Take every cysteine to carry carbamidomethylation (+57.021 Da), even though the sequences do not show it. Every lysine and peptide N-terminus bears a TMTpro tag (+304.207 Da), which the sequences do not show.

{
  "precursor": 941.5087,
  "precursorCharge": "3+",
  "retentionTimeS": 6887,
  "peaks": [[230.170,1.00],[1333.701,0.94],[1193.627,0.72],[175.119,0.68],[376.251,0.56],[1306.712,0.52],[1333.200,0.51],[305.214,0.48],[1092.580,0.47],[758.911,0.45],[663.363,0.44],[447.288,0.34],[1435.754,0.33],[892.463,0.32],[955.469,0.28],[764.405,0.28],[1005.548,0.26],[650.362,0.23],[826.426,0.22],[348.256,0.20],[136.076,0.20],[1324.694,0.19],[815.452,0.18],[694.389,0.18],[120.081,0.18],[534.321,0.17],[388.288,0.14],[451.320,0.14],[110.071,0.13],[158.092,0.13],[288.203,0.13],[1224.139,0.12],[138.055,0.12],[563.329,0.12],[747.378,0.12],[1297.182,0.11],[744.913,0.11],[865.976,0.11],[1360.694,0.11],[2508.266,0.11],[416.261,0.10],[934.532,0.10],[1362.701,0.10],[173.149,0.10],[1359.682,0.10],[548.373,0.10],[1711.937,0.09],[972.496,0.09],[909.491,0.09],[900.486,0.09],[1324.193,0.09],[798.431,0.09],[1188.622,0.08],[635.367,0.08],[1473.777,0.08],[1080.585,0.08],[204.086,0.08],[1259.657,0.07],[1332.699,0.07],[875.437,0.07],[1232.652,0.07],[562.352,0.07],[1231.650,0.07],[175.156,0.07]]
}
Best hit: AASEYEKEITSLQNSFQLR (near certain)
Chemical formula: C112[13C]14H202N28[15N]4O40
Precursor error: -2.3 ppm
Share of listed intensity explained: 68%
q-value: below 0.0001
From protein: Sarcolemmal membrane-associated protein (SLMAP, Q14BN4)
Position in protein: 622-640
Taxon: Homo sapiens
Precursor neutral mass: 2821.504 Da
Ions assigned:
ion	m/z
y10	1193.627
y1	175.119
b1	376.251
y11	1306.712
cleaved tag	305.214
y9	1092.580
b8 2+	758.911
b4	663.363
b2	447.288
y12	1435.754
y7	892.463
b6	955.469
y6	764.405
y8	1005.548
y5	650.362
b5	826.426
a1	348.256
imm Y	136.076
b18 2+	1324.694
b9 2+	815.452
b7 2+	694.389
imm F	120.081
b3	534.321
y1-NH3	158.092
y2	288.203
y18 2+	1224.139
y4	563.329
y6-NH3	747.378
b10 2+	865.976
y3	416.261
y13 2+	934.532
b11 2+	909.491
b11-H2O 2+	900.486
a5	798.431
y17 2+	1188.622
a4	635.367
y15 2+	1080.585
b17-NH3 2+	1259.657
y7-NH3	875.437
internal EK	562.352

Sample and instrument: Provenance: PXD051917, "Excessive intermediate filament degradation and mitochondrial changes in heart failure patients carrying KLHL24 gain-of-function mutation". organism=Homo sapiens. The digest was prepared with trypsin. Recorded with HCD fragmentation (instrument: Orbitrap Exploris 480).